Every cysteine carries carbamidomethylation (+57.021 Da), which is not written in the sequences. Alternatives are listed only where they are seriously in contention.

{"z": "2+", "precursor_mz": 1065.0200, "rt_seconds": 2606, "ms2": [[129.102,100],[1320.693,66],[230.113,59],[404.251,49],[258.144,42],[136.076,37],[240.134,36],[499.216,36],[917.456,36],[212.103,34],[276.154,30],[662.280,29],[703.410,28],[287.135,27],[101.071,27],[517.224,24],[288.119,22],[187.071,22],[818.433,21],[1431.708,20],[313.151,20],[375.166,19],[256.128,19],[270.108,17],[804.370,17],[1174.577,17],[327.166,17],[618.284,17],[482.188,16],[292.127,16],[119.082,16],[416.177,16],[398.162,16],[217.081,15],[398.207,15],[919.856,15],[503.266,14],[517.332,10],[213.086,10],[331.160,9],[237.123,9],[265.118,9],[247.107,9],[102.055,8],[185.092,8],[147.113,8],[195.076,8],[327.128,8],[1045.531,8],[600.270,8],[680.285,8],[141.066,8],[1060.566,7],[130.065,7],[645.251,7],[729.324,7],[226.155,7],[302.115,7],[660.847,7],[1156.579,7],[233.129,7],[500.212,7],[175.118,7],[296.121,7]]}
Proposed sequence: ADTQTYQPYNKDWIKEK with an M+1 precursor - good
Modifications: none
Formula: C96H142N24O31
Organism: Homo sapiens
Measured neutral mass: 2128.025 Da (M+1 peak)
Stretches of unproven order: A1-D2, P8-Y9, N10-K11
Annotation:
- y1, 147.11
- y2, 276.15
- y3, 404.25
- y4, 517.33
- y5, 703.41
- y6, 818.43
- y8, 1060.57
- y10, 1320.69
- y10(2+), 660.85
- b2, 187.07
- b3, 288.12
- b4, 416.18
- b5, 517.22
- b6, 680.29
- y1-H2O, 129.10
- y2-H2O, 258.14
- y11-NH3, 1431.71
- b3-H2O, 270.11
- b4-H2O, 398.16
- b5-H2O, 499.22
- b6-H2O, 662.28
- internal TQ-H2O, 212.10
- internal DT, 217.08
- internal TQ, 230.11
- internal TY-CO, 237.12
- internal TY-H2O, 247.11
- internal TY, 265.12
- internal YQ, 292.13
- internal DW, 302.12
- internal TQT-H2O, 313.15
- internal TQT, 331.16
- internal PYN, 375.17
- internal PYNKD, 618.28
- internal PYNKDW, 804.37
- Imm-Q, 101.07
- Imm-E, 102.06
- Imm-Y, 136.08

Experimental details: In terms of species, the sample is from Homo sapiens. Sample conditions: material: peripheral blood mononuclear cells; treatment: inflammatory stimulation; extract: nuclear proteins; method: Q Exactive LC-MS/MS. The protease used was trypsin. The method of fragmentation was HCD.